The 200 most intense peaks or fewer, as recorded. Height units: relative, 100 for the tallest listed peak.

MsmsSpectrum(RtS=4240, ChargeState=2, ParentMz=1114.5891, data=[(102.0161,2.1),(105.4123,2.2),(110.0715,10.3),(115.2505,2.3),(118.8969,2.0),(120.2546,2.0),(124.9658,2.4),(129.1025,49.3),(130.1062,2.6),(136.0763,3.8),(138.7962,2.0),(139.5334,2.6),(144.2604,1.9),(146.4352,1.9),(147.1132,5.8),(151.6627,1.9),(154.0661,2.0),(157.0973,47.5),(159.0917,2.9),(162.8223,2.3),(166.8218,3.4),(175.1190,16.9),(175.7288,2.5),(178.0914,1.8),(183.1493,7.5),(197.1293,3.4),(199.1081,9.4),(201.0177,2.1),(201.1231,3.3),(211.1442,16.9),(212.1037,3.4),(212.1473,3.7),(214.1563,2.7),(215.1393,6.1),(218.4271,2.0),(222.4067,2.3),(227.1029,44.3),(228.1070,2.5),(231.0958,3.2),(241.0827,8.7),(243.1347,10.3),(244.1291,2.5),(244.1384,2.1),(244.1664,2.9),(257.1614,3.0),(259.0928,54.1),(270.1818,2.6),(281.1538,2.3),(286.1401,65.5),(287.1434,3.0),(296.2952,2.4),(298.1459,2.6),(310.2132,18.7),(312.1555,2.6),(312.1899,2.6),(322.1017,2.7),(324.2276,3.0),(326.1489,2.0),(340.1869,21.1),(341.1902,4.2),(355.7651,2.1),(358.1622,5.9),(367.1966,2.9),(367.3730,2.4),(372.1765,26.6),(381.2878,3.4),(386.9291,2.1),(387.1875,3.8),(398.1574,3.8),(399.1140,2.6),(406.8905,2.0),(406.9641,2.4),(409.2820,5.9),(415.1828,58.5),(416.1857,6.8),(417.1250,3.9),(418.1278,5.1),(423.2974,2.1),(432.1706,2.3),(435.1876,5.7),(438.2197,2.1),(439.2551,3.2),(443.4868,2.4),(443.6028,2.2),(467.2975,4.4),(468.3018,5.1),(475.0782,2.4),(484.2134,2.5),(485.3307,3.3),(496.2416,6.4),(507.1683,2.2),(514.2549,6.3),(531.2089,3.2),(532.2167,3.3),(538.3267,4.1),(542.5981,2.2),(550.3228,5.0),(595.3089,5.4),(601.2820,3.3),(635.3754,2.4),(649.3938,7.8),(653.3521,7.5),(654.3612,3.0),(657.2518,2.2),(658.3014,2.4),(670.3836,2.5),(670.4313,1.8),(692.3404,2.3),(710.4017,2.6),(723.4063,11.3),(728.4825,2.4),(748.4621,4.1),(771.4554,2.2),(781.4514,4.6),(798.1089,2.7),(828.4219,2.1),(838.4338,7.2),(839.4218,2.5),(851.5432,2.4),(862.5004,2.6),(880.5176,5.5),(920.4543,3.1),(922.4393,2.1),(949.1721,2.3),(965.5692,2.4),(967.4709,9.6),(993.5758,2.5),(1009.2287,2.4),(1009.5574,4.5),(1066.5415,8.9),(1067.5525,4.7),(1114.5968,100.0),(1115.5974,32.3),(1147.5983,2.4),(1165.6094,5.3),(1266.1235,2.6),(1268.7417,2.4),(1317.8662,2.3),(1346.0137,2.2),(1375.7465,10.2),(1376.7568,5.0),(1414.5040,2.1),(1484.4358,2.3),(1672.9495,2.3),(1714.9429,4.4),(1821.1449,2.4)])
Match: (+43.01)-IEEVPELPLVVEDKVEGYK
Match confidence: 0.99
Elemental formula: C101H162N22O34; Theoretical neutral mass: 2227.1624 Da; Error: +0.6 ppm; Explained intensity: 51%; Bonds covered: 14 of 18; From protein: Large ribosomal subunit protein uL4 (RPL4, P36578); Protein positions: 144-162; Species: Homo sapiens
Fragment ions:
mz,ion
129.10,a1
130.11,a1 isotope
136.08,imm(Y)
147.11,y1
157.10,b1
286.14,b2
287.14,b2 isotope
310.21,int PLV
324.23,int LPL
340.19,int PEL
341.19,int PEL isotope
358.16,int EEV
367.20,y3
387.19,a3
409.28,int PLVV
415.18,b3
416.19,b3 isotope
423.30,int LPLV
439.26,int VPEL
496.24,y4
514.25,b4
538.33,int PLVVE
550.32,int PELPL
595.31,y5
649.39,int PELPLV
653.35,int PLVVED
654.36,int PLVVED isotope
723.41,y6
838.43,y7
967.47,y8
1066.54,y9
1067.55,y9 isotope
1114.60,prec^2
1147.60,y10-H2O
1165.61,y10
1375.75,y12
1376.76,y12 isotope
1714.94,y15

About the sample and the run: Sample organism: Homo sapiens. Sample details: clinical group: histologically normal; time: adult; material: monocytes; extract: basic reversed-phase peptide fractionation; method: basic reversed-phase fractionation, LTQ Orbitrap Velos; fraction: 03. enzyme=trypsin. Fragmentation = HCD.